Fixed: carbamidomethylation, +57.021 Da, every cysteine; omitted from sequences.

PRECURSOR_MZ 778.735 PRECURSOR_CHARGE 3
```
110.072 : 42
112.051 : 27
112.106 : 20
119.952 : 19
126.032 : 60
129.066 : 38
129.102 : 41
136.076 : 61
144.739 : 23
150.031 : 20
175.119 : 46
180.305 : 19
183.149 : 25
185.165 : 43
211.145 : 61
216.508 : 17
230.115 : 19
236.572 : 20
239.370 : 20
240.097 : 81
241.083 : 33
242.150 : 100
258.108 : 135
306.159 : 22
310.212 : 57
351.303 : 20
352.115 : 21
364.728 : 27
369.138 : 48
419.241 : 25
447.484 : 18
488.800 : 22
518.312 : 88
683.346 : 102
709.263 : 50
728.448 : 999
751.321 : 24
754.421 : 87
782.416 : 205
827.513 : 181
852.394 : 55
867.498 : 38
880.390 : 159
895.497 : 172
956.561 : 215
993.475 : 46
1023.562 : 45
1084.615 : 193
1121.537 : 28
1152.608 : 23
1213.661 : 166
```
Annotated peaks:
y1 +R: 175.119
y2 +M: 306.159
y3 +I: 419.241
y4 +V: 518.312
y6 +PL: 728.448
y6^2: 364.728
y7 +V: 827.513
y8 +E: 956.561
y9 +Q: 1084.615
y10 +E: 1213.661
b8: 880.390
b9 +I: 993.475
b10 +Q: 1121.537
b15^2: 852.394
b7-H3PO4: 683.346
b8-H3PO4: 782.416
b9-H3PO4: 895.497
b10-H3PO4: 1023.562
b11-H3PO4: 1152.608
internal PL-CO: 183.149
internal PL: 211.145
internal QE-CO: 230.115
internal QE-H2O: 240.097
internal IQ: 242.150
internal QE: 258.108
internal VPL: 310.212
Ranked matches:
  SSRPSS(+79.97)VVIQEQEVPLVIMR (confidence 30%)
  SSRPS(+79.97)SVVIQEQEVPLVIMR (confidence 25%)
  SS(+79.97)RPSSVVIQEQEVPLVIMR (confidence 20%)
  S(+79.97)SRPSSVVIQEQEVPLVIMR (confidence 20%)
Neutral mass: 2333.183 Da

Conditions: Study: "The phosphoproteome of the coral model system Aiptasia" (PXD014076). The sample derives from Exaiptasia diaphana. Phosphoproteomics of the sea anemone Aiptasia comparing aposymbiotic (symbiont-free) and symbiotic anemones. Sample conditions: material: whole anemones; extract: TiO2 phosphopeptide enrichment after high pH fractionation. Digestion of the proteins employed trypsin. Note that fragments of known charge are reported as if singly charged.